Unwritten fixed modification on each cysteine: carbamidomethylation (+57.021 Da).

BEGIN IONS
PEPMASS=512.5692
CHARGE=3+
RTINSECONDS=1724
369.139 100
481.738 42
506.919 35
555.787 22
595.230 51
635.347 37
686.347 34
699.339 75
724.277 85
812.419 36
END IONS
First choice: CHAPEEIEM(+15.99)IYK (prob. 0.90)
Modifications: oxidation on M9
Elemental formula: C66H102N16O22S2
Backbone bonds with an ion: 4 of 11
Assigned peaks:
369.139,b3
595.230,b5
699.339,y5
724.277,b6
812.419,y6

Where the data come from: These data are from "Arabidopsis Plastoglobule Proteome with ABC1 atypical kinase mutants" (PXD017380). Taxonomy: Arabidopsis thaliana. Sample details: strain: Col-0; time: 2.5 weeks growth; medium: soil, 16 hour photoperiod. The protein sample was treated with trypsin for digestion. Instrument for these spectra: Q Exactive.